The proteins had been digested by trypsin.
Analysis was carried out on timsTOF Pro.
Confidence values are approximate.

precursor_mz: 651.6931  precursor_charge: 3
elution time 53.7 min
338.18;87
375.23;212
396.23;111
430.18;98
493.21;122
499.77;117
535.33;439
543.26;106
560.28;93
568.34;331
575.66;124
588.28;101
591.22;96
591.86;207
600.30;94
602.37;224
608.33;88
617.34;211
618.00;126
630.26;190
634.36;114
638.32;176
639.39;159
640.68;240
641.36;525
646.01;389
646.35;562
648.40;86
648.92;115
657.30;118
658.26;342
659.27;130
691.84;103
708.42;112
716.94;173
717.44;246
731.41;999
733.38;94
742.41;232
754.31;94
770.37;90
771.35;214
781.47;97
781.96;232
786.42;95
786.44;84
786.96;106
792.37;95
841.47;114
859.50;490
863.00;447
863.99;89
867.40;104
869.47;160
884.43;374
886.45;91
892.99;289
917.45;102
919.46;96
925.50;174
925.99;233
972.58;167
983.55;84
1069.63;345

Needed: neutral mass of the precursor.
With 1.00728 as the proton mass, (m/z − 1.00728) × 3 = 1952.057 Da.

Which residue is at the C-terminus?
Residue: arginine (R).

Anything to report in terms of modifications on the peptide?
No, none to report.

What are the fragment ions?
375.23 (y_3+ +ISR), 602.37 (y_5+ +NL), 731.41 (y_6+ +E), 859.50 (y_7+ +K), 972.58 (y_8+ +L), 1069.63 (y_9+ +P), 535.33 (y_9++), 591.86 (y_10++ +L), 648.40 (y_11++ +L), 716.94 (y_12++ +H), 863.00 (y_14++ +YE), 575.66 (y_14+++), 658.26 (b_5+), 771.35 (b_6+ +L), 884.43 (b_7+ +L), 733.38 (b_12++), 841.47 (y_7-H2O+), 708.42 (y_12-NH3++), 754.31 (b_6-NH3+), 867.40 (b_7-NH3+), 630.26 (a_5+), 646.01 (precursor-NH3+++), 543.26 (internal YEHL), 646.35 (precursor-NH3+++ iso1), 717.44 (y_12++ iso1)

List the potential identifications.
NNYEHLLPLKENLISR - almost certain, 99%